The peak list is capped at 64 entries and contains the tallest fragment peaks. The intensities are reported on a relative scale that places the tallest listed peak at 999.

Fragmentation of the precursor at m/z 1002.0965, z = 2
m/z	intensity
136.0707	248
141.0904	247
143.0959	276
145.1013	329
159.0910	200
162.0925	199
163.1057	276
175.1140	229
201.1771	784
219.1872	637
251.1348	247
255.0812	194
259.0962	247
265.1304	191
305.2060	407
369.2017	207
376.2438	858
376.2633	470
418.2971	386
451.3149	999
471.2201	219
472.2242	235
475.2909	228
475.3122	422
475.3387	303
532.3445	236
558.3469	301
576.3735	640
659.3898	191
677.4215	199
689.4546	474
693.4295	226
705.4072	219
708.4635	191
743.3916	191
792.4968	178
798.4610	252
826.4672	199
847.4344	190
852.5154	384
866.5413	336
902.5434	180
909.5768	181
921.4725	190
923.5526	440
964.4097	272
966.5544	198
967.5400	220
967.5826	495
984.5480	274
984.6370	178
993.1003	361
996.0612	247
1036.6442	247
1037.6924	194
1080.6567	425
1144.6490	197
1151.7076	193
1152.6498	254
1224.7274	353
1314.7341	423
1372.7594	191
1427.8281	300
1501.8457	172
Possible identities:
* (+304.21)-AVTLYDLGSASGLK(+304.21) 99%
Mods: an iTRAQ 8-plex tag on the N-terminus and an iTRAQ 8-plex tag on K14
Calculated mass: 2002.1560 Da
Precursor error: +11.2 ppm
Explained intensity: 35%
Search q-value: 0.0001
Observed mass: 2002.178 Da
Order taken from the database: S9-A10, S11-L13
Fragment annotation:
376.2438: b1
451.3149: y1
475.3122: b2
558.3469: b3-18
576.3735: b3
689.4546: b4
705.4072: y11-18(2+)
708.4635: y4
852.5154: b5
866.5413: y6
923.5526: y7
967.5400: b6
993.1003: precursor-18(2+)
1036.6442: y8
1314.7341: y10
1427.8281: y11

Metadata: The biological source of the sample is Arachis hypogaea. The sample: run type: fraction series; material: shell; extract: high-pH reversed-phase peptide fraction; itraq channels: mixed treatment conditions. Peptides were produced with trypsin as the protease. The instrument in this experiment was TripleTOF 5600.